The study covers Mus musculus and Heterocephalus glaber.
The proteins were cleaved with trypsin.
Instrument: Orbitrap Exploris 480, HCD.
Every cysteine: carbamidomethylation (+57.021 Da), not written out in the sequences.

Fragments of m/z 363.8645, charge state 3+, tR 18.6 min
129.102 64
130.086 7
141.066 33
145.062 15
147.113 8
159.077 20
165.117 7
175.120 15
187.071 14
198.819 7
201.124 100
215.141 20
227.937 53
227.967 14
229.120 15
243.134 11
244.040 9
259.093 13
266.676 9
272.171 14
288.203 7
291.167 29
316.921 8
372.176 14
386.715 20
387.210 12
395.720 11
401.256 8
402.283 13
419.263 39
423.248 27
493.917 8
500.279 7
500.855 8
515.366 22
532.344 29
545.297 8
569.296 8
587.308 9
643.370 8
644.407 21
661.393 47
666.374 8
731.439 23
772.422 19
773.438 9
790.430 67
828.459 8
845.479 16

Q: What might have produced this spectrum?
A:
1) ADIEEIKSGK (0.99)

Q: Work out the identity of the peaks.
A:
- 790.430: y7
- 129.102: y1-H2O
- 661.393: y6
- 419.263: y4
- 291.167: y3
- 532.344: y5
- 386.715: y7-H2O++
- 159.077: a2
- 772.422: y7-H2O
- 187.071: b2
- 372.176: internal IEE
- 387.210: y7-NH3++
- 395.720: y7++
- 266.676: y5++
- 545.297: p++
- 147.113: y1
- 401.256: y4-H2O
- 130.086: y1-NH3
Probably co-isolated: SGVNSELVKR (3+), giving b2 145.062, y1 175.120, y3 402.283, y4 515.366, y5 644.407, y6 731.439, y7 845.479